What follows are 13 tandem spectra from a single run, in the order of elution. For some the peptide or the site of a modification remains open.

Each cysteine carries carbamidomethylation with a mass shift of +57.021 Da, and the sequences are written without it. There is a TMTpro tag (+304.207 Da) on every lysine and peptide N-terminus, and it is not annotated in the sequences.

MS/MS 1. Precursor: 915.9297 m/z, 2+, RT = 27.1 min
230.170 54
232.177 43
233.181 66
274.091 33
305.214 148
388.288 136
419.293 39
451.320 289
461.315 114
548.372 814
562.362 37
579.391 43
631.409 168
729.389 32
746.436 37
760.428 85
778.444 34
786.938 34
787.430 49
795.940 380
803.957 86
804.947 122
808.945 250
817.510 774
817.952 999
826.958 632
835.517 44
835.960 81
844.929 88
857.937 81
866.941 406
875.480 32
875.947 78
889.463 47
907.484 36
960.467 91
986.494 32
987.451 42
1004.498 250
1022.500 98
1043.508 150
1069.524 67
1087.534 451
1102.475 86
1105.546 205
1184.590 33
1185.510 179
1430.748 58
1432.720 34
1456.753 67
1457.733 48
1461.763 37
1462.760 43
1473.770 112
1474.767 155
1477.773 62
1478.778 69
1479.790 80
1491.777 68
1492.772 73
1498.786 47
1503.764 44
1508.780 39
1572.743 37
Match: RTS[+79.9663]EEDT[+79.9663]PK, 95%
Mods: phosphorylation on S3 and phosphorylation on T7
Elemental formula: C58[13C]14H123N15[15N]4O31P2
From protein: Inhibitor of growth protein 5 (ING5, Q8WYH8)
Location: 146-154
Annotated peaks: 305.214 (cleaved tag); 451.320 (y1+); 461.315 (b1+); 548.372 (y2+); 562.362 (b2+); 631.409 (y3-H3PO4+); 729.389 (y3+); 746.436 (y4-H3PO4+); 760.428 (b4-H3PO4+); 866.941 (prec-H3PO4++); 875.480 (y5-H3PO4+); 889.463 (b5-H3PO4+); 987.451 (b5+); 1004.498 (b6-H3PO4+); 1102.475 (b6+); 1185.510 (b7-H3PO4+)

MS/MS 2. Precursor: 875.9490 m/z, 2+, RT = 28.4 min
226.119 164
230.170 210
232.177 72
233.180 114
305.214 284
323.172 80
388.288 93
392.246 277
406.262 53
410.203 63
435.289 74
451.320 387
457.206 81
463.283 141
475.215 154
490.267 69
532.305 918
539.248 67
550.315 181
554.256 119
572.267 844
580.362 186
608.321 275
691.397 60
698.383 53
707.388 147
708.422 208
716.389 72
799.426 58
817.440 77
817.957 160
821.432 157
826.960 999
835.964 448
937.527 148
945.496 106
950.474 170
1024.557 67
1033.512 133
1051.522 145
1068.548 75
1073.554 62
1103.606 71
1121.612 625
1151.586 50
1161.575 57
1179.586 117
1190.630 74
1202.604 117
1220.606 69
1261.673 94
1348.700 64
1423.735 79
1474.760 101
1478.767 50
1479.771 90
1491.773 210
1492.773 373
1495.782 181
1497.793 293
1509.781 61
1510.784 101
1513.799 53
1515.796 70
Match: SAS[+79.9663]PSTQQEK, 95%
Mods: phosphorylation on S3
Elemental formula: C58[13C]14H122N15[15N]4O28P
From protein: Protein AF-17 (MLLT6, P55198)
Location: 220-229
Annotated peaks: 305.214 (cleaved tag); 392.246 (b1+); 435.289 (a2+); 451.320 (y1+); 463.283 (b2+); 532.305 (b3-H3PO4+); 580.362 (y2+); 691.397 (y3-NH3+); 708.422 (y3+); 716.389 (b5-H3PO4+); 817.440 (b6-H3PO4+); 826.960 (prec-H3PO4++); 937.527 (y5+); 945.496 (b7-H3PO4+); 1024.557 (y6+); 1073.554 (b8-H3PO4+); 1103.606 (y7-H2O+); 1121.612 (y7+); 1190.630 (y8-H3PO4+); 1202.604 (b9-H3PO4+); 1261.673 (y9-H3PO4+)

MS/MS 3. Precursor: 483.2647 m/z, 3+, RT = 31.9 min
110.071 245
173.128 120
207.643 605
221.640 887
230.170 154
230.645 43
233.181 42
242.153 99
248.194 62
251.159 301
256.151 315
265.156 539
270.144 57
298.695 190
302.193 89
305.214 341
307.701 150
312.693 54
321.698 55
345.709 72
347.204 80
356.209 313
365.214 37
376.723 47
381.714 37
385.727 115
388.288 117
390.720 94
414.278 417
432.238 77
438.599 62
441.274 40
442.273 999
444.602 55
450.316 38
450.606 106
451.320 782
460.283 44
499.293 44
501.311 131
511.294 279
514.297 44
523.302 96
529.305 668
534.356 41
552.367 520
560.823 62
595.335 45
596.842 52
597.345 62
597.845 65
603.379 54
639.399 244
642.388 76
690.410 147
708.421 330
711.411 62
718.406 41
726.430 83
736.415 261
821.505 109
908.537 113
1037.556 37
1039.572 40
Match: HSLS[+79.9663]STK, 98%
Mods: phosphorylation on S4
Elemental formula: C47[13C]14H105N12[15N]4O21P
From protein: Huntingtin (HTT, P42858)
Location: 1861-1867
Annotated peaks: 110.071 (H immonium); 221.640 (b1++); 256.151 (b2-H2O++); 265.156 (b2++); 305.214 (cleaved tag); 312.693 (b3-H2O++); 321.698 (b3++); 356.209 (b4-H3PO4++); 414.278 (a1+); 442.273 (b1+); 450.606 (prec-H3PO4+++); 451.320 (y1+); 501.311 (a2+); 511.294 (b2-H2O+); 529.305 (b2+); 534.356 (y2-H2O+); 552.367 (y2+); 639.399 (y3+); 642.388 (b3+); 708.421 (y4-H3PO4+); 711.411 (b4-H3PO4+); 821.505 (y5-H3PO4+); 908.537 (y6-H3PO4+)

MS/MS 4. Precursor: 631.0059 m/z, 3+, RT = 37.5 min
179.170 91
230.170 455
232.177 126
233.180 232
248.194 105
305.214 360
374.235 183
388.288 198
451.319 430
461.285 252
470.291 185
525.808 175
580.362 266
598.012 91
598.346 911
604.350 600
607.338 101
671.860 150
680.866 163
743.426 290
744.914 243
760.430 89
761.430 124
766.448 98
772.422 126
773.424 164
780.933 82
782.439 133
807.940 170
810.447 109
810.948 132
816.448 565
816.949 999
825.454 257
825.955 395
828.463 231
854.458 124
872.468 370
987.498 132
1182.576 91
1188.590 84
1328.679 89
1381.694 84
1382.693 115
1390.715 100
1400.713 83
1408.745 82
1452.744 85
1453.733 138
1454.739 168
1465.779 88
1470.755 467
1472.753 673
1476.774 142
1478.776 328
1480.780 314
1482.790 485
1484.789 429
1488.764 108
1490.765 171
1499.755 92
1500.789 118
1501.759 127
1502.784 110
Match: S[+79.9663]KDEYEK, 99%
Mods: phosphorylation on S1
Elemental formula: C62[13C]21H135N12[15N]6O28P
From protein: Serine/arginine-rich splicing factor 6 (SRSF6, Q13247)
Location: 265-271
Annotated peaks: 305.214 (cleaved tag); 451.319 (y1+); 461.285 (b3-H3PO4++); 525.808 (b4-H3PO4++); 580.362 (y2+); 598.346 (prec-H3PO4+++); 607.338 (b5-H3PO4++); 671.860 (b6-H3PO4++); 743.426 (y3+); 854.458 (y4-H2O+); 872.468 (y4+); 987.498 (y5+)

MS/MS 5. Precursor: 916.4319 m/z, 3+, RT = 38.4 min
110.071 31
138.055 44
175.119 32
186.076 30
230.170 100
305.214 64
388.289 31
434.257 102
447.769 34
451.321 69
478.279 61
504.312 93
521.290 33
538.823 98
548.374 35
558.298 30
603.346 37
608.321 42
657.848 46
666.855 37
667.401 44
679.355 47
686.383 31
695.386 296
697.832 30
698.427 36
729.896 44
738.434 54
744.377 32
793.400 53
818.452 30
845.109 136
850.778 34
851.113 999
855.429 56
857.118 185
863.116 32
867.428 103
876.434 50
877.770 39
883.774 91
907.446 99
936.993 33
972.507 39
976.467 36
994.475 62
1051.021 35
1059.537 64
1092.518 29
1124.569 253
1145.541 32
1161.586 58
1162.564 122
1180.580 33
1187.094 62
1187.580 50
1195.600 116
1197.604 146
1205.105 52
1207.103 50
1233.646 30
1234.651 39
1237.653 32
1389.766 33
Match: ESSANNSVS[+79.9663]PSES[+79.9663]LRASEK, 95%
Mods: phosphorylation on S9 and phosphorylation on S13
Elemental formula: C94[13C]14H183N27[15N]4O47P2
From protein: Transducin-like enhancer protein 3 (TLE3, Q04726)
Location: 195-213
Annotated peaks: 305.214 (cleaved tag); 434.257 (b1+); 447.769 (y5++); 451.321 (y1+); 504.312 (y6++); 521.290 (b2+); 538.823 (y7-H3PO4++); 603.346 (y8-H3PO4++); 608.321 (b3+); 667.401 (y3+); 679.355 (b4+); 695.386 (y10-H3PO4++); 738.434 (y4+); 744.377 (y10++); 793.400 (b5+); 883.774 (prec-H3PO4+++); 907.446 (b6+); 976.467 (b7-H2O+); 994.475 (b7+); 1162.564 (b9-H3PO4+); 1389.766 (y10-H3PO4+)

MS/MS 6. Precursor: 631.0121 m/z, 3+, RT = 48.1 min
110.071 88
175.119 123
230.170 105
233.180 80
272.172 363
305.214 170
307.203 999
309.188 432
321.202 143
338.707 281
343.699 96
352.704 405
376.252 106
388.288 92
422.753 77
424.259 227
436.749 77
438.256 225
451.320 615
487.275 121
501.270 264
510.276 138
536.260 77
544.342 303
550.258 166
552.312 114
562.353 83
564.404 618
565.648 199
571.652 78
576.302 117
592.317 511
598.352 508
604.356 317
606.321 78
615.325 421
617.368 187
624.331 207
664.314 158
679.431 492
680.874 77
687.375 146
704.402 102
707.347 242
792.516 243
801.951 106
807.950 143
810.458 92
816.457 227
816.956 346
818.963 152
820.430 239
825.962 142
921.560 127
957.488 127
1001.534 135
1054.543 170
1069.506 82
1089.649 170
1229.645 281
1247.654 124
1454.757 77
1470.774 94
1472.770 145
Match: RSS[+79.9663]SPAELDLK, 75%; or RS[+79.9663]SSPAELDLK, 10%; or RSSS[+79.9663]PAELDLK, 10%
From protein: Ral GTPase-activating protein subunit alpha-2 (RALGAPA2, Q2PPJ7)
Location: 818-828
Annotated peaks for the first candidate: 305.214 (cleaved tag); 309.188 (b3-H3PO4++); 352.704 (b4-H3PO4++); 436.749 (b6-H3PO4++); 451.320 (y1+); 501.270 (b7-H3PO4++); 550.258 (b7++); 564.404 (y2+); 598.352 (prec-H3PO4+++); 615.325 (b9-H3PO4++); 617.368 (b3-H3PO4+); 664.314 (b9++); 679.431 (y3+); 704.402 (b4-H3PO4+); 707.347 (y10-NH3++); 792.516 (y4+); 921.560 (y5+); 1001.534 (b7-H3PO4+); 1089.649 (y7+); 1229.645 (b9-H3PO4+)

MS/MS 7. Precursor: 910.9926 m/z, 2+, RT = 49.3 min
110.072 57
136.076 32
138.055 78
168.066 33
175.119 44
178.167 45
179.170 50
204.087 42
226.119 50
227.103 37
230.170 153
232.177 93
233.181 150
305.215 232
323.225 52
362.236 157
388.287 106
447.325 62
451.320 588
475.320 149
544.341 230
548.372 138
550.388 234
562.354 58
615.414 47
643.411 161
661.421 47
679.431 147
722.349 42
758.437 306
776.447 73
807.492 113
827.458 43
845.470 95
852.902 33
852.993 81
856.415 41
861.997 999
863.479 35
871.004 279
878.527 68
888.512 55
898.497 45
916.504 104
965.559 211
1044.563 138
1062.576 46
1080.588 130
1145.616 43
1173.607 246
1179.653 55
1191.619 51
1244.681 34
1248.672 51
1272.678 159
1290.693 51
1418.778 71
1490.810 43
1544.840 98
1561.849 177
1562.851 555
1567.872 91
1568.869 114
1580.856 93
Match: GLS[+79.9663]VDSAQEVK, 90%
Mods: phosphorylation on S3
Elemental formula: C63[13C]14H132N15[15N]4O28P
From protein: Transformation/transcription domain-associated protein (TRRAP, Q9Y4A5)
Location: 2049-2059
Annotated peaks: 305.215 (cleaved tag); 362.236 (b1+); 447.325 (a2+); 451.320 (y1+); 475.320 (b2+); 544.341 (b3-H3PO4+); 550.388 (y2+); 643.411 (b4-H3PO4+); 661.421 (y3-H2O+); 679.431 (y3+); 758.437 (b5-H3PO4+); 807.492 (y4+); 845.470 (b6-H3PO4+); 856.415 (b5+); 861.997 (prec-H3PO4++); 878.527 (y5+); 916.504 (b7-H3PO4+); 965.559 (y6+); 1044.563 (b8-H3PO4+); 1062.576 (y7-H2O+); 1080.588 (y7+); 1173.607 (b9-H3PO4+); 1179.653 (y8+); 1248.672 (y9-H3PO4+); 1272.678 (b10-H3PO4+)

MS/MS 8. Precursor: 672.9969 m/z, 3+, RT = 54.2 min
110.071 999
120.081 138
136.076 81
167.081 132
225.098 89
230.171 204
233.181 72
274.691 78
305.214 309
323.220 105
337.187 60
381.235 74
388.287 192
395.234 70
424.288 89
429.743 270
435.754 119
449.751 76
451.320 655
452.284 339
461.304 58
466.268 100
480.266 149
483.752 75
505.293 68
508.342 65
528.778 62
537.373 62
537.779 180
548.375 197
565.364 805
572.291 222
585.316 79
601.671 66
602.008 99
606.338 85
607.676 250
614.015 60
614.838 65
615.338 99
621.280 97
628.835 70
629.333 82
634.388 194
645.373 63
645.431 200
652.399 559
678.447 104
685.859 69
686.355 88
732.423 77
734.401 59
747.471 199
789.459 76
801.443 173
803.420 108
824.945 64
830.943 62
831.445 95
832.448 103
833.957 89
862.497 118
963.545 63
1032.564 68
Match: FLSHS[+79.9663]TDS[+79.9663]LNK, 98%
Mods: phosphorylation on S5 and phosphorylation on S8
Elemental formula: C70[13C]14H137N17[15N]4O31P2
From protein: A-kinase anchor protein 13 (AKAP13, Q12802)
Location: 1925-1935
Annotated peaks: 110.071 (H immonium); 120.081 (F immonium); 225.098 (internal SH); 305.214 (cleaved tag); 395.234 (b4++); 424.288 (a1+); 429.743 (b5-H3PO4++); 451.320 (y1+); 452.284 (b1+); 480.266 (b6-H3PO4++); 537.373 (a2+); 537.779 (b7-H3PO4++); 565.364 (b2+); 621.280 (b8-H3PO4++); 634.388 (b3-H2O+); 652.399 (b3+); 678.447 (y3+); 747.471 (y4-H3PO4+); 789.459 (b4+); 862.497 (y5-H3PO4+); 963.545 (y6-H3PO4+)

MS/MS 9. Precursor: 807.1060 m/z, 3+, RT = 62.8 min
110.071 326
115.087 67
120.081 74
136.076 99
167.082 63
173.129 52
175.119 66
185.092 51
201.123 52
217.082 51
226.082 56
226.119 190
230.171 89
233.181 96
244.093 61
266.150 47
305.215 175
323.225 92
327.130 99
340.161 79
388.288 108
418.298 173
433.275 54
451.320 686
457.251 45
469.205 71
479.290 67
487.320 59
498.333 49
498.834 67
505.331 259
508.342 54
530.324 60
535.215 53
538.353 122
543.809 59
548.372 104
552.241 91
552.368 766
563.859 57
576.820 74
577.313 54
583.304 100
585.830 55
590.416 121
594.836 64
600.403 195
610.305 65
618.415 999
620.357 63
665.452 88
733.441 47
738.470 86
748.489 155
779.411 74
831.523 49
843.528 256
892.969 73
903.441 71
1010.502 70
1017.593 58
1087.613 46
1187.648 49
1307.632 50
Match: LSLPQNETVADTT[+79.9663]LTK, 85%; or LSLPQNETVADT[+79.9663]TLTK, 10%
Mods: phosphorylation on T13
Elemental formula: C90[13C]14H178N21[15N]4O37P
From protein: Echinoderm microtubule-associated protein-like 4 (EML4, Q9HC35)
Location: 868-883
Annotated peaks for the first candidate: 173.129 (internal SL-CO); 201.123 (internal SL); 217.082 (internal DT); 226.082 (internal NE-H2O); 226.119 (internal PQ); 244.093 (internal NE); 305.215 (cleaved tag); 340.161 (internal PQN); 418.298 (b1+); 451.320 (y1+); 469.205 (internal PQNE); 487.320 (b2-H2O+); 505.331 (b2+); 552.368 (y2+); 590.416 (a3+); 600.403 (b3-H2O+); 618.415 (b3+); 665.452 (y3+); 748.489 (y4-H3PO4+); 843.528 (b5+)

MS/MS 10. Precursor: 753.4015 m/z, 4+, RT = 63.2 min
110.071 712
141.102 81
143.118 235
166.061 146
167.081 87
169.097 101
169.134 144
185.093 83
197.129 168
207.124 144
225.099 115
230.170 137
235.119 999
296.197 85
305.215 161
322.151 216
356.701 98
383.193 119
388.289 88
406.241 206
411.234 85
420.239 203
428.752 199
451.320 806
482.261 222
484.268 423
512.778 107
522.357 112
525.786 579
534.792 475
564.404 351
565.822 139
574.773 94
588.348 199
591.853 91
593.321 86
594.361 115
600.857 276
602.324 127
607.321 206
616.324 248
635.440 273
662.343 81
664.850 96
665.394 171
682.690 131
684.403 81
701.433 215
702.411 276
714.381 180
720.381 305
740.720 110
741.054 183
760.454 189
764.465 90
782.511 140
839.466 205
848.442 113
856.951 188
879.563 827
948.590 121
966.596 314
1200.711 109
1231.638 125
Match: NLS[+79.9663]THQTYPVVADPHSPFAIK, 70%; or NLST[+79.9663]HQTYPVVADPHSPFAIK, 30%
From protein: Paired box protein Pax-8 (PAX8, Q06710)
Location: 288-308
Annotated peaks for the first candidate: 110.071 (H immonium); 167.081 (internal SP-H2O); 169.134 (internal PV-CO); 185.093 (internal SP); 197.129 (internal PV); 207.124 (internal PH-CO); 225.099 (internal HS); 235.119 (internal PH); 296.197 (internal PVV); 305.215 (cleaved tag); 322.151 (internal PHS); 383.193 (internal VADP); 420.239 (b5-H3PO4++); 451.320 (y1+); 482.261 (internal PVVAD); 484.268 (b6-H3PO4++); 534.792 (b7-H3PO4++); 564.404 (y2+); 574.773 (b7-H2O++); 591.853 (y8-H2O++); 600.857 (y8++); 616.324 (b8-H3PO4++); 635.440 (y3+); 664.850 (b9-H3PO4++); 702.411 (b4-H3PO4+); 714.381 (b10-H3PO4++); 782.511 (y4+); 839.466 (b5-H3PO4+); 856.951 (b13-H3PO4++); 879.563 (y5+); 948.590 (y6-H2O+); 966.596 (y6+); 1200.711 (y8+); 1231.638 (b8-H3PO4+)

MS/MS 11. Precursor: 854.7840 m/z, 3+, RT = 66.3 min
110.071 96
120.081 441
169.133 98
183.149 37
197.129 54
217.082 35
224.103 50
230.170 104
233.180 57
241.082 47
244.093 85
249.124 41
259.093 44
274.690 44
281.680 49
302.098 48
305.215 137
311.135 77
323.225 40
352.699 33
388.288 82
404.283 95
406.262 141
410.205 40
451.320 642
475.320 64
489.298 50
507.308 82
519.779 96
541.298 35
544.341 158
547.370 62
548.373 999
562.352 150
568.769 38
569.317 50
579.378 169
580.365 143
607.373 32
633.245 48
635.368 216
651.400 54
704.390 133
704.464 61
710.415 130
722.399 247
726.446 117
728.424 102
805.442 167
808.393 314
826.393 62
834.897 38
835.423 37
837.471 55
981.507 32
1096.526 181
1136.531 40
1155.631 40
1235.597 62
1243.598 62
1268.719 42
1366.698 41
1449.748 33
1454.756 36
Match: VASPS[+79.9663]PSGSVLFTDEGVPK, 75%; or VAS[+79.9663]PSPSGSVLFTDEGVPK, 25%
From protein: Isoform 2 of NADH dehydrogenase [ubiquinone] flavoprotein 3, mitochondrial (NDUFV3, P56181-2)
Location: 96-114
Annotated peaks for the first candidate: 120.081 (F immonium); 169.133 (internal VP-CO); 197.129 (internal VP); 217.082 (internal TD); 249.124 (internal FT); 274.690 (y2++); 302.098 (internal DEG); 305.215 (cleaved tag); 404.283 (b1+); 451.320 (y1+); 475.320 (b2+); 541.298 (internal PSGSVL); 544.341 (b3-H2O+); 548.373 (y2+); 562.352 (b3+); 704.464 (y4+); 728.424 (b5-H3PO4+); 808.393 (b5-H2O+); 1136.531 (b9-H2O+); 1155.631 (b10-H3PO4+); 1235.597 (b10-H2O+); 1268.719 (b11-H3PO4+); 1366.698 (b11+)

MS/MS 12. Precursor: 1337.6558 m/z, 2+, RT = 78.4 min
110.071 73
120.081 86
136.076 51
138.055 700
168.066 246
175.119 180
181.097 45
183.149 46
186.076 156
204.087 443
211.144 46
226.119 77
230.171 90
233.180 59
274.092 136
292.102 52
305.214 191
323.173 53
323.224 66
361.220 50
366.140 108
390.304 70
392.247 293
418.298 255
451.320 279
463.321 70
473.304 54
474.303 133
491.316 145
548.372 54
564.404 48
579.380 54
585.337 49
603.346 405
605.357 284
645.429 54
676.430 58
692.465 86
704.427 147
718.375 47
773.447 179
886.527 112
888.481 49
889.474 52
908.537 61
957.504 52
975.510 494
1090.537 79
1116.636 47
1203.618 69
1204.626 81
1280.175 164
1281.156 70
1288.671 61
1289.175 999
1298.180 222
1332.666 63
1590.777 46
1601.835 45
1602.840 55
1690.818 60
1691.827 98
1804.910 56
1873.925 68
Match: SVNVS[+79.9663]LTQEELDSGLDELSVR, 98%
Mods: phosphorylation on S5
Elemental formula: C103[13C]7H186N27[15N]2O45P
From protein: PALM2-AKAP2 fusion protein (PALM2AKAP2, Q9Y2D5)
Location: 692-712
Annotated peaks: 175.119 (y1+); 305.214 (cleaved tag); 361.220 (y3+); 392.247 (b1+); 463.321 (a2+); 473.304 (b2-H2O+); 474.303 (y4+); 491.316 (b2+); 585.337 (y5-H2O+); 603.346 (y5+); 605.357 (b3+); 676.430 (a4+); 704.427 (b4+); 718.375 (y6+); 773.447 (b5-H3PO4+); 886.527 (b6-H3PO4+); 888.481 (y8+); 957.504 (y9-H2O+); 975.510 (y9+); 1090.537 (y10+); 1203.618 (y11+); 1204.626 (y11+ isotope); 1288.671 (prec-H3PO4++); 1332.666 (y12+); 1601.835 (b12-H3PO4+); 1602.840 (b12-H3PO4+ isotope); 1690.818 (y15+); 1691.827 (y15+ isotope)

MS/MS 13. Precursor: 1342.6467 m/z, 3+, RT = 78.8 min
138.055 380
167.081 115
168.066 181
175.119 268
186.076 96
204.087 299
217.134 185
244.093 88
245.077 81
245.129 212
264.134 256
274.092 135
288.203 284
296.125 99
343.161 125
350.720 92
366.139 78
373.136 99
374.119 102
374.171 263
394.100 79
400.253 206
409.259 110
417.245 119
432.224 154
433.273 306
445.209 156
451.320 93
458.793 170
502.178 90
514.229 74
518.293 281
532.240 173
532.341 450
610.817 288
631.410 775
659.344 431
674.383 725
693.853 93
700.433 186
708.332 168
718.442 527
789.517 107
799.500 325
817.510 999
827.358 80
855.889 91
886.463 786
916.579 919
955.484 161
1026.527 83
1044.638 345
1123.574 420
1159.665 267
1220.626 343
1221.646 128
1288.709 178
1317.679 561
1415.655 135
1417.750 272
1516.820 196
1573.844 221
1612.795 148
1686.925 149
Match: QVVSVVQDEEVGLPFEASPES[+79.9663]PPPAS[+79.9663]PDGVTEIR, 85%; or QVVSVVQDEEVGLPFEAS[+79.9663]PESPPPAS[+79.9663]PDGVTEIR, 5%
Mods: phosphorylation on S21 and phosphorylation on S26
Elemental formula: C164[13C]7H272N40[15N]2O65P2
From protein: Protein Niban 2 (NIBAN2, Q96TA1)
Location: 621-654
Annotated peaks for the first candidate: 175.119 (y1+); 217.134 (internal PF-CO); 244.093 (internal QD); 245.077 (internal DE); 245.129 (internal PF); 288.203 (y2+); 343.161 (internal VQD); 373.136 (internal QDE); 374.119 (internal DEE); 374.171 (internal PFE); 394.100 (internal PES[+79.9663]); 417.245 (y3+); 433.273 (b1+); 445.209 (internal PFEA); 502.178 (internal QDEE); 518.293 (y4+); 532.240 (internal PFEAS); 532.341 (b2+); 610.817 (y12-H3PO4++); 631.410 (b3+); 659.344 (y13-H3PO4++); 674.383 (y6+); 700.433 (b4-H2O+); 708.332 (y13++); 718.442 (b4+); 789.517 (a5+); 799.500 (b5-H2O+); 817.510 (b5+); 855.889 (y16-H3PO4++); 886.463 (y8+); 916.579 (b6+); 955.484 (y9-H3PO4+); 1026.527 (y10-H3PO4+); 1044.638 (b7+); 1123.574 (y11-H3PO4+); 1159.665 (b8+); 1220.626 (y12-H3PO4+); 1288.709 (b9+); 1317.679 (y13-H3PO4+); 1415.655 (y13+); 1417.750 (b10+); 1516.820 (b11+); 1573.844 (b12+); 1686.925 (b13+)

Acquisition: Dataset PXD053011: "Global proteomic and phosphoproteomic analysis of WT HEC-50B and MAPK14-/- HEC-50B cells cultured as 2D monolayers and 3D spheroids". The origin of the sample is Homo sapiens. The sample: strain: HEC-50B; material: cells; time: 12 days culture; extract: phosphopeptides (Fe-NTA enrichment); mixed conditions: wild type and MAPK14 knockout, 2D monolayer and 3D spheroid; fraction: 4. Cleavage enzyme: trypsin. The peptide ions were fragmented by HCD; the mass spectrometer was Orbitrap Exploris 480.